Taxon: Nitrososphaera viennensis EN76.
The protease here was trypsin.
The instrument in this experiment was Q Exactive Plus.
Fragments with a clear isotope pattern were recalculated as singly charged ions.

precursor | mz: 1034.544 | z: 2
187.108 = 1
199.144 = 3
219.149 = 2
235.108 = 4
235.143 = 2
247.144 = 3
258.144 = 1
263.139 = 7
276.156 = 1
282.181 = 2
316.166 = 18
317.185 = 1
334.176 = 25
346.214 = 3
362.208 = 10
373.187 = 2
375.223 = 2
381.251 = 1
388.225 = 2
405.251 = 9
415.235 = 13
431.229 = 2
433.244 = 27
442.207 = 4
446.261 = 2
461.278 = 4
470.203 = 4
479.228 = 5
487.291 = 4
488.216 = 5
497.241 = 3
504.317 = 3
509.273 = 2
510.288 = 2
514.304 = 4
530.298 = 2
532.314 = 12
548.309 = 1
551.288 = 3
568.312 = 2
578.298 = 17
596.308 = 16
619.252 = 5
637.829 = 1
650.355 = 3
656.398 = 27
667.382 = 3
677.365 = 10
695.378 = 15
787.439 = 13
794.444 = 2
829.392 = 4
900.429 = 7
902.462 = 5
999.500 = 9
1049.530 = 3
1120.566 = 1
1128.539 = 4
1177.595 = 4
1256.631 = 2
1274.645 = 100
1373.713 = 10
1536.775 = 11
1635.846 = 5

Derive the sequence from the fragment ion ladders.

The precursor at m/z 1034.544, charge 2+, has a neutral mass of 2067.073 Da.

y ladder, read from the C-terminal end, beginning with water plus a proton (19.018):
y2 276.156: +257.138 = a gap that may be E + K, or R + T (this step gives no order)
y3 375.223: +99.067 = V
y4 446.261: +71.038 = A
y6 656.398: +210.137 = a gap that may be L/I + P (this step gives no order)
y7 787.439: +131.041 = M
y8 902.462: +115.023 = D
y9 1049.530: +147.068 = F
y10 1120.566: +71.036 = A
y11 1177.595: +57.029 = G
y12 1274.645: +97.050 = P
y13 1373.713: +99.068 = V
y14 1536.775: +163.062 = Y
y15 1635.846: +99.071 = V
Subtract the last y ion from the whole peptide (MH+): 432.23 = a gap, left open

Here is the b series, read from the N-terminus and starting from a proton (1.007):
b2 187.108: +186.101 = a gap that may be S + V (this step gives no order)
b3 334.176: +147.068 = F
b4 433.244: +99.068 = V
b5 532.314: +99.070 = V
b6 695.378: +163.064 = Y
b7 794.444: +99.066 = V

The steps fix [186.101 Da]FVVYVPGAFDM[210.137 Da]AV[257.138 Da], where a mass stands for residues that they leave open.

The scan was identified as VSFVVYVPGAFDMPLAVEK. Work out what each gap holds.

VS weighs 186.100, for the gap of 186.101.
PL weighs 210.137, for the gap of 210.137.
EK weighs 257.138, for the gap of 257.138.
Calculated mass 2067.075 Da; observed 2067.073 Da.

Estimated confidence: 99%
Assigned peaks:
y2: 276.156
y3: 375.223
y4: 446.261
y6: 656.398
y7: 787.439
y8: 902.462
y9: 1049.530
y10: 1120.566
y11: 1177.595
y12: 1274.645
y12++: 637.829
y13: 1373.713
y14: 1536.775
y15: 1635.846
b2: 187.108
b3: 334.176
b4: 433.244
b5: 532.314
b6: 695.378
b7: 794.444
y2-H2O: 258.144
y12-H2O: 1256.631
b3-H2O: 316.166
b4-H2O: 415.235
b5-H2O: 514.304
b6-H2O: 677.365
a4: 405.251
a5: 504.317
a6: 667.382
int. VV: 199.144
int. FV-CO: 219.149
int. SF: 235.108
int. VY-CO: 235.143
int. FV: 247.144
int. VY: 263.139
int. PLA: 282.181
int. FVV: 346.214
int. VVY: 362.208
int. PGAF: 373.187
int. PLAV: 381.251
int. VVYV: 461.278
int. PGAFD: 488.216
int. FVVY: 509.273
int. PGAFDM: 619.252